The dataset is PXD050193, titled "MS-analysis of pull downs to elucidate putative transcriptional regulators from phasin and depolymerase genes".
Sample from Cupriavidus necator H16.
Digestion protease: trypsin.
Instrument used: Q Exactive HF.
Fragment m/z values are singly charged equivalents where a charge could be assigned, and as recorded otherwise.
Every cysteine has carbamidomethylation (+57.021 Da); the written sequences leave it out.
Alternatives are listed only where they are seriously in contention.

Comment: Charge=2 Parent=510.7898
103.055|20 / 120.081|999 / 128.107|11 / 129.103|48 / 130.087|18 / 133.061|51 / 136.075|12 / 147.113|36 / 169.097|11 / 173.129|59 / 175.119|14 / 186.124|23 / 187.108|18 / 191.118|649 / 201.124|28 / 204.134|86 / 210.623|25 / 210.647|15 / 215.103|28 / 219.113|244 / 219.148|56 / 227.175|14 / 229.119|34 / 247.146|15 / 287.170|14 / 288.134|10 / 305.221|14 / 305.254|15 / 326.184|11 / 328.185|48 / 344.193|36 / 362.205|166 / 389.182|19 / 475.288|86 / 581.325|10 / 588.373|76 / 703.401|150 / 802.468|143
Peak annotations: 147.113 [y1], 204.134 [y2], 362.205 [y4], 475.288 [y5], 588.373 [y6], 703.401 [y7], 802.468 [y8], 219.113 [b2], 129.103 [y1-H2O], 130.087 [y1-NH3], 186.124 [y2-H2O], 187.108 [y2-NH3], 287.170 [y3-H2O], 344.193 [y4-H2O], 191.118 [a2], 201.124 [internal-DL-CO], 215.103 [internal-VD], 219.148 [internal-FV-CO], 227.175 [internal-LL], 229.119 [internal-DL], 247.146 [internal-FV], 328.185 [internal-VDL], 120.081 [F immonium]
Sequence: AFVDLLGTGK (very strong, 99%)
Calculated mass: 1019.5651 Da
Share of listed intensity explained: 91%
Source protein: 3-hydroxyacyl-CoA dehydrogenase/enoyl-CoA hydratase family protein (H16_A0461, Q0KEG0)
Residues: 781-790
Order not shown by the fragments: A1-F2, G7-T8